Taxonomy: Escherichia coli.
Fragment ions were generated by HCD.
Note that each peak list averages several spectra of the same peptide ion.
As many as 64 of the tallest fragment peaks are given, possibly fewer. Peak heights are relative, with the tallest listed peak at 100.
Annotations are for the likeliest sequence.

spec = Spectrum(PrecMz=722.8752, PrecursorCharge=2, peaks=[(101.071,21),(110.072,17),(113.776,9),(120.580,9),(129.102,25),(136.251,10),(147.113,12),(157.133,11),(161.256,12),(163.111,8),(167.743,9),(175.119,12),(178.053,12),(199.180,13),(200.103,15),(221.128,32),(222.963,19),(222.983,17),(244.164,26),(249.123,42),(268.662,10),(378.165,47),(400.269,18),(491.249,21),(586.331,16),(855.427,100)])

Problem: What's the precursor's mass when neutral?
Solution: Evaluating 2 × (m/z − 1.00728) gives 1443.736 Da.

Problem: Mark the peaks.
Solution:
147.11: y1 +K
400.27: y3 +PR
586.33: y5 +GE
855.43: y8 +PGD
249.12: b2 +TF
378.17: b3 +E
491.25: b4 +L
129.10: y1-H2O
221.13: a2

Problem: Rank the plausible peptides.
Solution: TFELVPGDGEPRK (0.99)

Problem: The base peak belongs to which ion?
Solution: mz=855.427; ion=y8; description=the last 8 residues (PGDGEPRK), charge 1+

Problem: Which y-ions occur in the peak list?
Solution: y1, y3, y5 and y8.

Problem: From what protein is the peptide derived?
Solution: Lipophilic envelope-spanning tunnel protein B (letB, P76272), residues 363 to 375.

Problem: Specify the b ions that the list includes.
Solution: b2, b3 and b4.